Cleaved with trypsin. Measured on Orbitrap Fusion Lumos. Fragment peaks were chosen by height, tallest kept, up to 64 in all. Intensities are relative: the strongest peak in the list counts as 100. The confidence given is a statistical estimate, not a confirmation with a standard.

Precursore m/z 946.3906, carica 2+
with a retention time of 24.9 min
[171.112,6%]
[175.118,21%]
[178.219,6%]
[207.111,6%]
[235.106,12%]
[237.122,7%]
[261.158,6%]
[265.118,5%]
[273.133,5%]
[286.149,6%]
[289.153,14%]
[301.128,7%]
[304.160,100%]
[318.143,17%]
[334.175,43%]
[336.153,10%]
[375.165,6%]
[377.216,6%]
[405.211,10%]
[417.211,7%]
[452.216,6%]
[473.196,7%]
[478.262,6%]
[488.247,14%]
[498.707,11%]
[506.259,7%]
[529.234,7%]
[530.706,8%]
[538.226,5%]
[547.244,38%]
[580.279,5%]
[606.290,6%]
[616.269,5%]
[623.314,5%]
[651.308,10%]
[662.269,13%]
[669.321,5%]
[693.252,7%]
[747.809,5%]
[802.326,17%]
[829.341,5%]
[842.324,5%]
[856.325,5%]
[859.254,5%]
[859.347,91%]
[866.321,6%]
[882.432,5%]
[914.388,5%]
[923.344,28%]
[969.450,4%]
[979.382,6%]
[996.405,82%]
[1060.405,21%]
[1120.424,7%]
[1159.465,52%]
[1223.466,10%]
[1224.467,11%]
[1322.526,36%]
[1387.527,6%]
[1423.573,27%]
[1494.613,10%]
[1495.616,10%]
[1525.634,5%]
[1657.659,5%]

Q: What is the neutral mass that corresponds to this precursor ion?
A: 1890.767 Da, the result of (m/z minus 1.00728) times 2.

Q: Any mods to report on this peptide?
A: Yes. To be listed: oxidation on M11.

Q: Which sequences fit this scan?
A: GIYATYYHGGM[+15.9949]DQDER, confident

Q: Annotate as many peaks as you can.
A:
* 175.118 = y1
* 304.160 = y2
* 547.244 = y4
* 662.269 = y5
* 866.321 = y7
* 923.344 = y8
* 1060.405 = y9
* 530.706 = y9²⁺
* 1223.466 = y10
* 171.112 = b2
* 334.175 = b3
* 405.211 = b4
* 506.259 = b5
* 669.321 = b6
* 969.450 = b8
* 286.149 = y2-H2O
* 529.234 = y4-H2O
* 802.326 = y7-CH4SO
* 859.347 = y8-CH4SO
* 996.405 = y9-CH4SO
* 498.707 = y9-CH4SO²⁺
* 1159.465 = y10-CH4SO
* 1322.526 = y11-CH4SO
* 1423.573 = y12-CH4SO
* 1494.613 = y13-CH4SO
* 488.247 = b5-H2O
* 651.308 = b6-H2O
* 377.216 = a4
* 478.262 = a5
* 914.388 = prec-CH4SO²⁺
* 207.111 = internal YA-CO
* 235.106 = internal YA
* 237.122 = internal TY-CO
* 265.118 = internal TY
* 273.133 = internal YH-CO
* 301.128 = internal YH
* 318.143 = internal YAT-H2O
* 336.153 = internal YAT
* 1224.467 = y10 M+1
* 1495.616 = y13-CH4SO M+1